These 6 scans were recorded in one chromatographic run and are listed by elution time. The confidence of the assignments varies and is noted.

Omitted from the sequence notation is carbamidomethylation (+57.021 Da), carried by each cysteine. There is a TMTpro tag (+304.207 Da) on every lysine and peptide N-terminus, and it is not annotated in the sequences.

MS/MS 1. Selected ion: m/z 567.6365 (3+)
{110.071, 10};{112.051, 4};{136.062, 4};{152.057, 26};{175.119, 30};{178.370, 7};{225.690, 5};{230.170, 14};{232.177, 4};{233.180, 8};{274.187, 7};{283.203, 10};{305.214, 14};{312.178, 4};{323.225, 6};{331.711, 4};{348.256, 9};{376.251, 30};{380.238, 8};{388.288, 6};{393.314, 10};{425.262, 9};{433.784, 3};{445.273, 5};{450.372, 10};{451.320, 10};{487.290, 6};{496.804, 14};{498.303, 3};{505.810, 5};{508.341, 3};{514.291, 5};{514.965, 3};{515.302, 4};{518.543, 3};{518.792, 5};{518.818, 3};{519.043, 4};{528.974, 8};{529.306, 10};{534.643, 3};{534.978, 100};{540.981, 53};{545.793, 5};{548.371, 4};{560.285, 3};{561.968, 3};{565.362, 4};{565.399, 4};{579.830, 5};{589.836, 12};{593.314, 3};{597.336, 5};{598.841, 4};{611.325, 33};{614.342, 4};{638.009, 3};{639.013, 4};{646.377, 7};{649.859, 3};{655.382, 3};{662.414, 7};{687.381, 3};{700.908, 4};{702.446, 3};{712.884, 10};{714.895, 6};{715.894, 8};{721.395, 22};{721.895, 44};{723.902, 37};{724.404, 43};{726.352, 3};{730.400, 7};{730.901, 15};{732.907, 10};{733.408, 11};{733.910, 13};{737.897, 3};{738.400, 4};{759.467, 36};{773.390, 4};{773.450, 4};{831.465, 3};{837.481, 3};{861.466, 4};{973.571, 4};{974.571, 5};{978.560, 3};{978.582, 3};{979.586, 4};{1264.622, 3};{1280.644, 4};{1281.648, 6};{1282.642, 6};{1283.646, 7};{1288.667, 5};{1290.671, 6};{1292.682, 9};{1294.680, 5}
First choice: AS(+79.97)KDGEIHR
ID confidence: almost certain, 99%
Not ruled out: none found
Explained intensity: 30%; Bond coverage: 7 of 8; Protein's organism: Mus musculus
Peaks accounted for:
| m/z | ion |
|---|---|
| 534.978 | precursor-H3PO4^3 |
| 611.325 | y5 |
| 175.119 | y1 |
| 376.251 | b1 |
| 496.804 | b4-H3PO4^2 |
| 305.214 | cleaved tag |
| 589.836 | b6-H3PO4^2 |
| 110.071 | Imm-H |
| 425.262 | y3 |
| 348.256 | a1 |
| 646.377 | b7-H3PO4^2 |
| 445.273 | b2-H3PO4 |
| 579.830 | y7^2 |
| 545.793 | b4^2 |
| 614.342 | y8-H3PO4^2 |
| 312.178 | y2 |
| 726.352 | y6 |
| 593.314 | y5-H2O |

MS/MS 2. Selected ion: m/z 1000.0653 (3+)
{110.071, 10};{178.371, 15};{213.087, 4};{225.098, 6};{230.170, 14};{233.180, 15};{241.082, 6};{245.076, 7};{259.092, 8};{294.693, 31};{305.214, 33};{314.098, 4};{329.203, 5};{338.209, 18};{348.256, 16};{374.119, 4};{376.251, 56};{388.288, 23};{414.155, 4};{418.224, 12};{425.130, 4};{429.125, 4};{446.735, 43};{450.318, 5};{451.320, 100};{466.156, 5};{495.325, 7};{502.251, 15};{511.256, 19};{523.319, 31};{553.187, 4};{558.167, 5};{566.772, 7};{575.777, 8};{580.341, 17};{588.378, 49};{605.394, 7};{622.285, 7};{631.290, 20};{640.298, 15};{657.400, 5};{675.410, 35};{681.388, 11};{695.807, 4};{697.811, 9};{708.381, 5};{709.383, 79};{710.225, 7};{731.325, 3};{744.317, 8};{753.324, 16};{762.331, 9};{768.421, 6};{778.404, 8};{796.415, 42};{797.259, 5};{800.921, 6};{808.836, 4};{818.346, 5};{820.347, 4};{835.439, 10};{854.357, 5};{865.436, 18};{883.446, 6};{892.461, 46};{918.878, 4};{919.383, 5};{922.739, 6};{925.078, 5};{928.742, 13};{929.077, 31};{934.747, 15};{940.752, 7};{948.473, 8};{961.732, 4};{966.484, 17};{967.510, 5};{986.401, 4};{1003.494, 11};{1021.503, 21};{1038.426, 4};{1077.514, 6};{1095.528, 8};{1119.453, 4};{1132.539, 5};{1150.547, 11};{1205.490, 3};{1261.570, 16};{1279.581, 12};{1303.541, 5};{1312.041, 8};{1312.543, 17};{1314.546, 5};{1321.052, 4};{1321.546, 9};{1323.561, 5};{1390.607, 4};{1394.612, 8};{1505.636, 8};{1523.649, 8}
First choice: AFGESST(+79.97)ES(+79.97)DEDEEEGCSHK
ID confidence: highly likely, 95%
Not ruled out: AFGESS(+79.97)TES(+79.97)DEDEEEGCSHK (less likely, 5%)
Same sequence; the site is what is uncertain.
Explained intensity: 74%; Bond coverage: 16 of 19; Protein's organism: Mus musculus
Peaks accounted for, taking the likeliest candidate:
| m/z | ion |
|---|---|
| 451.320 | y1 |
| 709.383 | b4 |
| 376.251 | b1 |
| 588.378 | y2 |
| 892.461 | y5 |
| 446.735 | y5^2 |
| 796.415 | b5 |
| 675.410 | y3 |
| 305.214 | cleaved tag |
| 294.693 | y2^2 |
| 523.319 | b2 |
| 1021.503 | y6 |
| 631.290 | y8-H2O^2 |
| 511.256 | y6^2 |
| 338.209 | y3^2 |
| 865.436 | b6-H2O |
| 580.341 | b3 |
| 966.484 | b7-H3PO4 |
| 753.324 | y10-H2O^2 |
| 1261.570 | y8-H2O |
| 348.256 | a1 |
| 502.251 | y6-H2O^2 |
| 640.298 | y8^2 |
| 418.224 | y4^2 |
| 1279.581 | y8 |
| 1150.547 | y7 |
| 1003.494 | y6-H2O |
| 681.388 | a4 |
| 110.071 | Imm-H |
| 835.439 | y4 |
| 762.331 | y10^2 |
| 697.811 | y9^2 |
| 1505.636 | y10-H2O |
| 575.777 | y7^2 |
| 1095.528 | b8-H3PO4 |
| 1523.649 | y10 |
| 259.092 | internal EE |
| 778.404 | b5-H2O |
| 1394.612 | y9 |
| 245.076 | internal DE |
| 566.772 | y7-H2O^2 |
| 495.325 | a2 |
| 883.446 | b6 |
| 768.421 | a5 |
| 241.082 | internal EE-H2O |
| 225.098 | internal SH |
| 854.357 | y12-H3PO4^2 |
| 919.383 | y13-H3PO4^2 iso1 |
| 329.203 | y3-H2O^2 |
| 1132.539 | y7-H2O |
| 657.400 | y3-H2O |
| 374.119 | internal EDE |
| 918.878 | y13-H3PO4^2 |

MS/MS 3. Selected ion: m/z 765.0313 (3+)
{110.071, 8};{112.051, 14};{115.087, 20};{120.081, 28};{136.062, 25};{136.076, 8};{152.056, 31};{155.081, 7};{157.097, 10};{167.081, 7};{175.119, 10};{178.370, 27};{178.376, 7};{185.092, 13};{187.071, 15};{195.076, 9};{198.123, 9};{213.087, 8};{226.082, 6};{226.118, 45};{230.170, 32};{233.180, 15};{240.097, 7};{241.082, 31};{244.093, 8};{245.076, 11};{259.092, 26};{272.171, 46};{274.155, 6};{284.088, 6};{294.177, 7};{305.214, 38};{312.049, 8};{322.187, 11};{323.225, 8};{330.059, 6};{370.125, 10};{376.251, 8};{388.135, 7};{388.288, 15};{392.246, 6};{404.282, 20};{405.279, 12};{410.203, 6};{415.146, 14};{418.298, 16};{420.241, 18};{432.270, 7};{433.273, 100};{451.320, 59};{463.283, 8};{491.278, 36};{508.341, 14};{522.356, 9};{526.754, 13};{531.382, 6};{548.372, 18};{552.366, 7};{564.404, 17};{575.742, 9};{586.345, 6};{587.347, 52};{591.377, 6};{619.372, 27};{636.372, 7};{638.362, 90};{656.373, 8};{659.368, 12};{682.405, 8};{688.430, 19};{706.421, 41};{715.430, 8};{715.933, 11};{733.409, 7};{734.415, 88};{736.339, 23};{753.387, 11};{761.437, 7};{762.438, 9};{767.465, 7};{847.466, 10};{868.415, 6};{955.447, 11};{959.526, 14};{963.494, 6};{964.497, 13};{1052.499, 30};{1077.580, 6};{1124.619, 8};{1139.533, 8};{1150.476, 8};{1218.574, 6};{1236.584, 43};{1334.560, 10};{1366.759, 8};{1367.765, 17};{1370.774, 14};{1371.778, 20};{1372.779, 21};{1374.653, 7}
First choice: QPGFPQPSPSDDPSLS(+79.97)PR
ID confidence: highly likely, 90%
Not ruled out: QPGFPQPSPSDDPS(+79.97)LSPR (less likely, 5%)
Same sequence; the site is what is uncertain.
Explained intensity: 41%; Bond coverage: 8 of 17; Protein's organism: Mus musculus
Peaks accounted for, taking the likeliest candidate:
| m/z | ion |
|---|---|
| 433.273 | b1 |
| 638.362 | y6-H3PO4 |
| 734.415 | b4 |
| 587.347 | b3 |
| 272.171 | y2 |
| 1236.584 | y12-H3PO4 |
| 706.421 | a4 |
| 305.214 | cleaved tag |
| 1052.499 | y10-H3PO4 |
| 120.081 | Imm-F |
| 736.339 | y6 |
| 415.146 | internal PSDD |
| 959.526 | b6 |
| 526.754 | y10-H3PO4^2 |
| 405.279 | a1 |
| 753.387 | y7-H3PO4 |
| 955.447 | y9-H3PO4 |
| 175.119 | y1 |
| 1334.560 | y12 |
| 575.742 | y10^2 |
| 1139.533 | y11-H3PO4 |
| 1150.476 | y10 |
| 410.203 | internal PQPS |
| 868.415 | y8-H3PO4 |

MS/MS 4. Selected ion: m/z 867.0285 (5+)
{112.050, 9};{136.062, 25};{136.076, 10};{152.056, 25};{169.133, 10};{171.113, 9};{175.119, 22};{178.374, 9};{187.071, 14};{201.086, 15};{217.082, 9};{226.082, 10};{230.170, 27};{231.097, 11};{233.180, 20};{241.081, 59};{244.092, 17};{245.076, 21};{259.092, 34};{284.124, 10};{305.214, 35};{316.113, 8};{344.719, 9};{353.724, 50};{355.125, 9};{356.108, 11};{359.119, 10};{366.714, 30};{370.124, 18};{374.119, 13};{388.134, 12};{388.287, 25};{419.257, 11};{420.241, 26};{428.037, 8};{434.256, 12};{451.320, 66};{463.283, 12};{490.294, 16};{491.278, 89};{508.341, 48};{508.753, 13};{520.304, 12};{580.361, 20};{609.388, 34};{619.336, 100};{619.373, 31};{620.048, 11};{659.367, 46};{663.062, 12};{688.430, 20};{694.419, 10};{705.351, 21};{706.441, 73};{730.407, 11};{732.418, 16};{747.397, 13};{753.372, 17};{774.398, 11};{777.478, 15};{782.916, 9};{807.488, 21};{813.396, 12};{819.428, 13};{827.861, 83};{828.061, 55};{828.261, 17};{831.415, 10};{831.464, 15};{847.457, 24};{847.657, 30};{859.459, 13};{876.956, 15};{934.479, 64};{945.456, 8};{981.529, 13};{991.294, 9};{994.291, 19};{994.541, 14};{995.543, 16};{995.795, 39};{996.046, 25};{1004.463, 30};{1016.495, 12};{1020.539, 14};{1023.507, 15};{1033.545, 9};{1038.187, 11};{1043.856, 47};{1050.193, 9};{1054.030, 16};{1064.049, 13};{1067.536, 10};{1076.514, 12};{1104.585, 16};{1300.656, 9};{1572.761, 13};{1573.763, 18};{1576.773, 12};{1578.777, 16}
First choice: NAEISDVAPVEETRELS(+79.97)PEQSTAGKPSDGSSALDR
ID confidence: more likely than not, 75%
Not ruled out: NAEISDVAPVEET(+79.97)RELSPEQSTAGKPSDGSSALDR (less likely, 15%)
Same sequence; the site is what is uncertain.
Protein's organism: Mus musculus
Peaks accounted for, taking the likeliest candidate:
| m/z | ion |
|---|---|
| 619.336 | b3 |
| 934.479 | b6 |
| 305.214 | cleaved tag |
| 1004.463 | y10 |
| 175.119 | y1 |
| 705.351 | y7 |
| 1104.585 | b8 |
| 490.294 | b2 |
| 1054.030 | y18^2 |
| 732.418 | b4 |
| 876.956 | y15^2 |
| 1020.539 | b16-H2O^2 |
| 747.397 | y12^2 |
| 1064.049 | b17-H3PO4^2 |
| 1076.514 | y27^3 |
| 419.257 | b1 |
| 774.398 | y13-NH3^2 |
| 782.916 | y13^2 |
| 1033.545 | b7 |

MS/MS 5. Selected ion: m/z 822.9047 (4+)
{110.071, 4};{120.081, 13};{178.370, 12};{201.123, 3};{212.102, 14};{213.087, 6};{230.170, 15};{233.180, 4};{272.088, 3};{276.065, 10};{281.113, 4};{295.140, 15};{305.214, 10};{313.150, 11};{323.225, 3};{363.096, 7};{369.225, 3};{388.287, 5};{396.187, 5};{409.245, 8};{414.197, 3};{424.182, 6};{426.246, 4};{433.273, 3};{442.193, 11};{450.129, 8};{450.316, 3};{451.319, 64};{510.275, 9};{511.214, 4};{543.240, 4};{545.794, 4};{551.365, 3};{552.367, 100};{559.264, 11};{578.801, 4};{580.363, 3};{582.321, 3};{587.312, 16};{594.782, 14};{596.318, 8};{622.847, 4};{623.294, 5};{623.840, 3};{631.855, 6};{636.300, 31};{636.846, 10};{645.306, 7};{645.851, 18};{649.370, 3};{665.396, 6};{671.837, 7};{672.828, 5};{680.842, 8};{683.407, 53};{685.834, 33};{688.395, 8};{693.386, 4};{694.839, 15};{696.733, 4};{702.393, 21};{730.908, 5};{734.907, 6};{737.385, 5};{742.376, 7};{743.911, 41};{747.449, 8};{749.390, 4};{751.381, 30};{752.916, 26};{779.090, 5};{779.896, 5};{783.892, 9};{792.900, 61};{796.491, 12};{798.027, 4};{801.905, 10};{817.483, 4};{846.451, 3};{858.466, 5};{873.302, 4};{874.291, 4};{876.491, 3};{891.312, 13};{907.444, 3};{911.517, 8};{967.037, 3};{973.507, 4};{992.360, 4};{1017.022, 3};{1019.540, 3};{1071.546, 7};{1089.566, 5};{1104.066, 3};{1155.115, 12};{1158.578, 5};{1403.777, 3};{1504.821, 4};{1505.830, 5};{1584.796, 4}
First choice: SSRLS(+79.97)SDATVLTPNTESSCDLMTK
ID confidence: about even, 45%
Not ruled out: SS(+79.97)RLSSDATVLTPNTESSCDLMTK (less likely, 25%); S(+79.97)SRLSSDATVLTPNTESSCDLMTK (less likely, 25%)
Same sequence; the site is what is uncertain.
Protein's organism: Mus musculus
Peaks accounted for, taking the likeliest candidate:
| m/z | ion |
|---|---|
| 552.367 | y2 |
| 451.319 | y1 |
| 792.900 | b12-H2O^2 |
| 683.407 | y3 |
| 685.834 | b10-H2O^2 |
| 636.300 | b9-H2O^2 |
| 751.381 | b11^2 |
| 752.916 | b12-H3PO4^2 |
| 702.393 | b11-H3PO4^2 |
| 645.851 | b10-H3PO4^2 |
| 295.140 | internal TPN-H2O |
| 694.839 | b10^2 |
| 594.782 | b8^2 |
| 212.102 | internal PN |
| 796.491 | y4 |
| 442.193 | internal PNTE |
| 559.264 | b7^2 |
| 313.150 | internal TPN |
| 276.065 | internal CD |
| 305.214 | cleaved tag |
| 801.905 | b12^2 |
| 510.275 | b7-H3PO4^2 |
| 911.517 | y5 |
| 596.318 | b9-H3PO4^2 |
| 409.245 | b5-H3PO4^2 |
| 450.129 | internal SSCD |
| 645.306 | b9^2 |
| 742.376 | b11-H2O^2 |
| 363.096 | internal SCD |
| 1071.546 | y6 |
| 665.396 | y3-H2O |
| 1505.830 | b12-H3PO4 iso1 |
| 858.466 | b14-H3PO4^2 |
| 1158.578 | y7 |
| 545.794 | b8-H3PO4^2 |
| 817.483 | b5-H3PO4 |
| 1584.796 | b12-H2O |
| 1504.821 | b12-H3PO4 |
| 973.507 | b16-H3PO4^2 |
| 1403.777 | b11-H3PO4 |
| 201.123 | internal TV |
| 1017.022 | b17-H3PO4^2 |
| 1019.540 | b7-H3PO4 |
| 907.444 | b14^2 |
| 414.197 | internal TPNT |

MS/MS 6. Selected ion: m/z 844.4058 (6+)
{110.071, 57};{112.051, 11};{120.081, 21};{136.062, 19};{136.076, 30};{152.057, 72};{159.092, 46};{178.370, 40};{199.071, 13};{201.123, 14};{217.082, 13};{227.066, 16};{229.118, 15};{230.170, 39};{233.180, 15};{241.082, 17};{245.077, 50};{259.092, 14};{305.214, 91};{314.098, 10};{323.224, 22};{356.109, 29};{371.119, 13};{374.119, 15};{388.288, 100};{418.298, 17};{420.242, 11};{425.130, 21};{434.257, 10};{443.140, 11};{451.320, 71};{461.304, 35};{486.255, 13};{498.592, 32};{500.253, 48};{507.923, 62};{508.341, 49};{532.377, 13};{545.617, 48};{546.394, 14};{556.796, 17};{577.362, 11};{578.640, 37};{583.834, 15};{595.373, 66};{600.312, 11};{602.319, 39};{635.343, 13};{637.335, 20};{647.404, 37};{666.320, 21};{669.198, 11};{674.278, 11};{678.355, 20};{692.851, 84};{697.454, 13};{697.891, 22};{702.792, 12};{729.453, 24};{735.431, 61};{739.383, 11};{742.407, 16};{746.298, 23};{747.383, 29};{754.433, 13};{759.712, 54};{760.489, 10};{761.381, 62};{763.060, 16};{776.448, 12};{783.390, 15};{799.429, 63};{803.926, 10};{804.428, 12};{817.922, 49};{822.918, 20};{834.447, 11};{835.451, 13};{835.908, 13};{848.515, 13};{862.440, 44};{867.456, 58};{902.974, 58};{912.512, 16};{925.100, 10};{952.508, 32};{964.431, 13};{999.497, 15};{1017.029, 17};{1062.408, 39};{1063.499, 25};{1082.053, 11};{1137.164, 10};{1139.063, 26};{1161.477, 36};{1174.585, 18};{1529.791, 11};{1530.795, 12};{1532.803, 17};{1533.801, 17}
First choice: CGSGPVHISGQHLVAVEEDAES(+79.97)EDEDEEDVKLLGM(+15.99)SGK
ID confidence: almost certain, 99%
Not ruled out: none found
Explained intensity: 61%; Bond coverage: 21 of 37; Protein's organism: Mus musculus
Peaks accounted for:
| m/z | ion |
|---|---|
| 305.214 | cleaved tag |
| 692.851 | b11^2 |
| 451.320 | y1 |
| 595.373 | y3 |
| 799.429 | y5 |
| 761.381 | b12^2 |
| 507.923 | b12^3 |
| 735.431 | y5-CH4SO |
| 867.456 | b14^2 |
| 902.974 | b15^2 |
| 110.071 | Imm-H |
| 759.712 | b19^3 |
| 245.077 | internal ED |
| 508.341 | y2 |
| 817.922 | b13^2 |
| 500.253 | b7^2 |
| 545.617 | b13^3 |
| 862.440 | b6 |
| 602.319 | b15^3 |
| 578.640 | b14^3 |
| 647.404 | internal DVK |
| 952.508 | b16^2 |
| 356.109 | internal EED-H2O |
| 1139.063 | b19^2 |
| 729.453 | y8^2 |
| 666.320 | b4 |
| 678.355 | b17^3 |
| 1174.585 | b20^2 |
| 556.796 | b8^2 |
| 1017.029 | b17^2 |
| 241.082 | internal EE-H2O |
| 912.512 | y6 |
| 227.066 | internal ED-H2O |
| 742.407 | y4 |
| 999.497 | b7 |
| 374.119 | internal EED |
| 783.390 | b20^3 |
| 229.118 | internal VE |
| 259.092 | internal EE |
| 201.123 | internal IS |
| 546.394 | internal KL |
| 217.082 | internal ED-CO |
| 635.343 | b16^3 |
| 848.515 | y6-CH4SO |
| 697.454 | y8-CH4SO^2 |
| 532.377 | internal VK |
| 776.448 | internal EDVK |
| 834.447 | a6 |
| 600.312 | b9^2 |
| 577.362 | y3-H2O |
| 760.489 | internal DVKL |

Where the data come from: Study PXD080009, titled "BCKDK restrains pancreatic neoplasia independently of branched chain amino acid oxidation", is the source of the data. The sample was obtained from Mus musculus. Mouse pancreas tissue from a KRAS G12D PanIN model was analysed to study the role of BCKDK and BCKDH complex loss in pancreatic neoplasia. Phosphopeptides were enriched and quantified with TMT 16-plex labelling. Recorded for this sample: material: pancreas tissue; extract: phosphopeptide enrichment (Fe-NTA). Digestion enzyme: trypsin. Which instrument and fragmentation? Orbitrap Fusion Lumos and HCD.